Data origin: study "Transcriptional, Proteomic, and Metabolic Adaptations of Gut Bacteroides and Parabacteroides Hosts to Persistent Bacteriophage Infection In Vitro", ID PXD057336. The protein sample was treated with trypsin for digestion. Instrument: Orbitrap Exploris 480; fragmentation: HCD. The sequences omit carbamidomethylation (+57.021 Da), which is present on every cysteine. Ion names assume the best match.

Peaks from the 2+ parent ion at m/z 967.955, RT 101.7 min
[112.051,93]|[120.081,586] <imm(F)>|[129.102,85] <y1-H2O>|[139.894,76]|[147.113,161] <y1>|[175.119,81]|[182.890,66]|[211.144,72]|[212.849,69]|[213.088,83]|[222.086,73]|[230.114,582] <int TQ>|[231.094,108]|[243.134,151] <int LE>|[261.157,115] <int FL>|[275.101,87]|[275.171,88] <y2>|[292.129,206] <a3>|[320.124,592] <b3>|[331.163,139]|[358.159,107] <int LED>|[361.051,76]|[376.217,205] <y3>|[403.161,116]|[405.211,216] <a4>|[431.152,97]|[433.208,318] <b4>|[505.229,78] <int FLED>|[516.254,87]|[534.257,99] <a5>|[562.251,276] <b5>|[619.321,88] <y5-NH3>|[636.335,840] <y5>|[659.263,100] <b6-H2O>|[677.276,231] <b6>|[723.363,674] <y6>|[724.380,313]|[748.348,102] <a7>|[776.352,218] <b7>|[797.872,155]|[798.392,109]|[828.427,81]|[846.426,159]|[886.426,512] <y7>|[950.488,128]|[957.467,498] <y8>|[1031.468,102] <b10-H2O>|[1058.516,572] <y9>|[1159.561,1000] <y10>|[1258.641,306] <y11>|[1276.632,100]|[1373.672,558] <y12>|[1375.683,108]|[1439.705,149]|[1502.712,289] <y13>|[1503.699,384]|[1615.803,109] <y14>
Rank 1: N(deam)GFLEDVTTAYSPYTQK
Chance of being right: 0.98
Modifications: deamidation on N1
Formula: C87H127N19O31
Theoretical neutral mass: 1933.8945 Da
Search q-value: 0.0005
Precursor neutral mass: 1933.895 Da
Order not shown by the fragments: N1-F3, P13-Y14